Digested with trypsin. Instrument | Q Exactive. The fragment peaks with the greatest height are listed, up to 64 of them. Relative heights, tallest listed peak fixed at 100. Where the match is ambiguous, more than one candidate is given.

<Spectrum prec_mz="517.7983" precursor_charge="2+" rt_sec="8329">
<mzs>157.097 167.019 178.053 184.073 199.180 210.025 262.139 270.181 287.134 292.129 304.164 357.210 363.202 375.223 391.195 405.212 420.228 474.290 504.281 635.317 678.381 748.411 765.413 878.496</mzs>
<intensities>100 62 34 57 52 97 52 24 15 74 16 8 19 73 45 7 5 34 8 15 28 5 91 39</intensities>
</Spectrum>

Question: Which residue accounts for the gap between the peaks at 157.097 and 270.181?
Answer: Spacing 113.084 -> leucine or isoleucine (L/I), residue mass 113.084.

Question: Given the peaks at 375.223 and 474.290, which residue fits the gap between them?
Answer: A gap of 99.067 fits valine (V), residue mass 99.068.

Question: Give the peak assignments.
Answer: 157.097 b1, 262.139 y2, 270.181 b2, 292.129 SGF internal, 304.164 GFV internal, 357.210 b3, 375.223 y3, 391.195 SGFV internal, 405.212 LSGF internal, 474.290 y4, 678.381 y6, 765.413 y7, 878.496 y8

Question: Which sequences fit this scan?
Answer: (+43.01)-LLSGFVLDK
Match confidence: 90%
Lower-ranked matches: none found

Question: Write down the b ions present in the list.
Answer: b1, b2 and b3.

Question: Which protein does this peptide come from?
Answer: Alpha-2-macroglobulin (LOC106580937, A0ABM3DLD8), residues 1392 to 1400; the same sequence is also encoded elsewhere (other genes: 2).

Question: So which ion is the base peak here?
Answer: Peak at m/z 157.097, assigned b1: the first residue (L), charge 1+.

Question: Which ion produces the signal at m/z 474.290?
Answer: Ion: y4. m/z: 474.290. Corresponds to the last 4 residues (VLDK), charge 1+.